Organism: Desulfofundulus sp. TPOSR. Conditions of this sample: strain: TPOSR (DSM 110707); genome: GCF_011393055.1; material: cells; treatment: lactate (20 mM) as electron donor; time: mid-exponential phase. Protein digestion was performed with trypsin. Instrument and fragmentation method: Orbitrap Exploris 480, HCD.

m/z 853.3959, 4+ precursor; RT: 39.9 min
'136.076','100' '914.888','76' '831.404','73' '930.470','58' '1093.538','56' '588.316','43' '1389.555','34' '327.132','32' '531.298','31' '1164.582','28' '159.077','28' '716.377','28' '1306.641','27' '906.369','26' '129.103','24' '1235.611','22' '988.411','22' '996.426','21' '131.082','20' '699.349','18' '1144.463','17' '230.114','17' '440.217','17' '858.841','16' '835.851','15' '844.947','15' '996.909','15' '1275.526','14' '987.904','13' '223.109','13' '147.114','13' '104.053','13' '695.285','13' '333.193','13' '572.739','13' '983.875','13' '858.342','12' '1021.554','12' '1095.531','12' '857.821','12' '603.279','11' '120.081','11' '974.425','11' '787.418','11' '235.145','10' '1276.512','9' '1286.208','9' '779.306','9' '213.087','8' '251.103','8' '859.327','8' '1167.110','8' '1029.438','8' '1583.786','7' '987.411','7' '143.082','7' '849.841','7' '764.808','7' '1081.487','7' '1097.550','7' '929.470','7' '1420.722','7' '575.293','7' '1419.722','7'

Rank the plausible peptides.
SAAANAEHNYDMNPDNLYIAAAYVDQGPTWK
Match confidence: 99%

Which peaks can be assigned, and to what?
ion	m/z
Imm-M	104.053
y1-H2O	129.103
a2	131.082
Imm-Y	136.076
internal-AA	143.082
y1	147.114
b2	159.077
internal-PD	213.087
b3	230.114
internal-NPD	327.132
y2	333.193
internal-PDNL	440.217
y4	531.298
b11^2+	572.739
y5	588.316
internal-PDNLY	603.279
b13^2+	695.285
y6-NH3	699.349
y6	716.377
y7	831.404
b16-NH3^2+	849.841
b16^2+	858.342
b16^2+ M+1	858.841
b17-NH3^2+	906.369
b17^2+	914.888
y8	930.470
b18-H2O^2+	987.411
b18-NH3^2+	987.904
b18-NH3^2+ M+1	988.411
b18^2+	996.426
b10	1029.438
y9	1093.538
b11	1144.463
y10	1164.582
y11	1235.611
b12	1275.526
y12	1306.641
b13	1389.555
y13	1419.722
y13 M+1	1420.722